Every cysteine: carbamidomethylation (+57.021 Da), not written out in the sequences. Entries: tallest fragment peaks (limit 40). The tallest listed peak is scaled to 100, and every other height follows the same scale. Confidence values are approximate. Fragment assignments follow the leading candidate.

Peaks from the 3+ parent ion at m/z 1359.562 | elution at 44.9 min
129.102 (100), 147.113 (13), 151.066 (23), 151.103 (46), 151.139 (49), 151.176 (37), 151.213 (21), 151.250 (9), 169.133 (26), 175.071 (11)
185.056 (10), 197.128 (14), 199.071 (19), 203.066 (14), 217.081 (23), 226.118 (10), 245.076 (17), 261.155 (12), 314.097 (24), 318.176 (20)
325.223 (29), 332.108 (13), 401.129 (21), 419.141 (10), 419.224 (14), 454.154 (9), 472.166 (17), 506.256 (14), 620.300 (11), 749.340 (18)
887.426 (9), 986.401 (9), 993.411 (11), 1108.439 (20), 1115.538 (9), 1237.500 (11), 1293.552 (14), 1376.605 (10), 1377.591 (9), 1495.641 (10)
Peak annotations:
| m/z | ion |
|---|---|
| 147.113 | y1 +K |
| 261.155 | y2 +N |
| 318.176 | y3 +G |
| 419.224 | y4 +T |
| 506.256 | y5 +S |
| 620.300 | y6 +N |
| 749.340 | y7 +E |
| 993.411 | y9 +ED |
| 1108.439 | y10 +D |
| 1293.552 | y12 +GK |
| 1495.641 | y14 +TT |
| 986.401 | y18^2 |
| 203.066 | b2 +DS |
| 332.108 | b3 +E |
| 419.141 | b4 +S |
| 1376.605 | b14 |
| 129.102 | y1-18 |
| 185.056 | b2-18 |
| 314.097 | b3-18 |
| 401.129 | b4-18 |
| 472.166 | b5-18 |
| 175.071 | a2 |
| 325.223 | int(PVK) |
Possible identities:
- DSESAPVKGGTMTDLDEQEDESMETTGKDEDENSTGNK	0.90
Modifications: none; Calculated monoisotopic mass: 4075.6754 Da; Bonds covered: 16 of 37; Source protein: SWI/SNF complex subunit SMARCC2 (SMARCC2, Q8TAQ2); Residues: 366-403; Species: Homo sapiens; Precursor neutral mass: 4075.664 Da; Order not shown by the fragments: D1-S2, A5-D14, L15-D20, E21-E24, G27-K28, E30-D31

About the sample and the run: Organism of origin: Homo sapiens. The sample: strain: Expi293F; material: purified recombinant PBAF complex bound to acetylated nucleosome; treatment: DSS cross-linking with ADP-BeF3. enzyme=trypsin. Run on Q Exactive, fragmented with HCD.